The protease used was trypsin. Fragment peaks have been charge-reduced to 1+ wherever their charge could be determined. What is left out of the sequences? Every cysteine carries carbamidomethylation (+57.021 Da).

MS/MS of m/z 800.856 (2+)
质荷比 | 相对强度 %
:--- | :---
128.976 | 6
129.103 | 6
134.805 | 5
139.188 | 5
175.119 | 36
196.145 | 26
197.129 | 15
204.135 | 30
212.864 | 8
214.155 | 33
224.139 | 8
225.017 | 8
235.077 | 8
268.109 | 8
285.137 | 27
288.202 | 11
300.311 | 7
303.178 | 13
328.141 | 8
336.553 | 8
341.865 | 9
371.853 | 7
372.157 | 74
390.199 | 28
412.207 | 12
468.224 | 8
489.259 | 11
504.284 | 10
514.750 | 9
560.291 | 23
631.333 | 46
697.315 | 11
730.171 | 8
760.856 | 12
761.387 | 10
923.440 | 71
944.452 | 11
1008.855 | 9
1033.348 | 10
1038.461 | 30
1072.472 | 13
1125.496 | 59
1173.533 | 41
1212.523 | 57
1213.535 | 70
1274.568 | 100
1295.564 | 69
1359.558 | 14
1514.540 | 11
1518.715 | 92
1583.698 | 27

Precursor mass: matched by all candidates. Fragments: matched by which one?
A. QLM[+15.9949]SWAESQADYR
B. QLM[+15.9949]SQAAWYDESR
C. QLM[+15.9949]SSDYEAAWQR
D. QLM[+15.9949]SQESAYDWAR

C = QLM[+15.9949]SSDYEAAWQR.

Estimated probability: 99%
Identified fragments: 175.12 y1 | 214.16 a2 | 224.14 b2-H2O | 303.18 y2 | 372.16 b3-NH3 | 489.26 y3 | 560.29 y4 | 631.33 y5 | 923.44 y7 | 1038.46 y8 | 1125.50 y9 | 1212.52 y10 | 1213.54 y10 M+1 | 1295.56 y11-CH4SO | 1359.56 y11